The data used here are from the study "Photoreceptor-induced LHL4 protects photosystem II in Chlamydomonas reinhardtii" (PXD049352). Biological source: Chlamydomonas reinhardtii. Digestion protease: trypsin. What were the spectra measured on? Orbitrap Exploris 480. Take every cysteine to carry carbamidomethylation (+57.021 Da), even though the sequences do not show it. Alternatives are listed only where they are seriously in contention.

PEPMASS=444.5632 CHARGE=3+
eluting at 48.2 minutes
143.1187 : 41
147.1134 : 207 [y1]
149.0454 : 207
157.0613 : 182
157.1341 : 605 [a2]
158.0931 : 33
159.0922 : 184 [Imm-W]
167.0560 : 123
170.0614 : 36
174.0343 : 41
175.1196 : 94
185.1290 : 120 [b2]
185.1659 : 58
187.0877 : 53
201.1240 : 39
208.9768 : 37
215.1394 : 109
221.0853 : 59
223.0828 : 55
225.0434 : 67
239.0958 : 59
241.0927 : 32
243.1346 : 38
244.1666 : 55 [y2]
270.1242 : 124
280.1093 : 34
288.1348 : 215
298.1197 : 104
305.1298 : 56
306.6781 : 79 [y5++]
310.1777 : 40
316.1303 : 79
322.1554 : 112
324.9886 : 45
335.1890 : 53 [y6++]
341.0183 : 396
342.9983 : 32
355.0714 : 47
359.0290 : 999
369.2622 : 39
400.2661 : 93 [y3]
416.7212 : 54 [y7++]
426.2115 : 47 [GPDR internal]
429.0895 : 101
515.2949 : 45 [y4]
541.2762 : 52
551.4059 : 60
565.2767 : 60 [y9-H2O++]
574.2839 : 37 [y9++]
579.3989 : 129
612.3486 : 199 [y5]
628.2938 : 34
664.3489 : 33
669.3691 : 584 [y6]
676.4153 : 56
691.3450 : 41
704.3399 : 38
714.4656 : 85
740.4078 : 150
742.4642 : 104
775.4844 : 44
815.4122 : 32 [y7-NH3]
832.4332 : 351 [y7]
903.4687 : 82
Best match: AIEWYGPDRPK
Confidence: 99%
Alternatives: -
Chemical formula: C62H90N16O17 | Calculated monoisotopic mass: 1330.6670 Da | Precursor error: +0.6 ppm | Matched intensity: 37% | Backbone bonds with an ion: 8 of 10 | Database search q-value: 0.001 | Observed mass: 1330.668 Da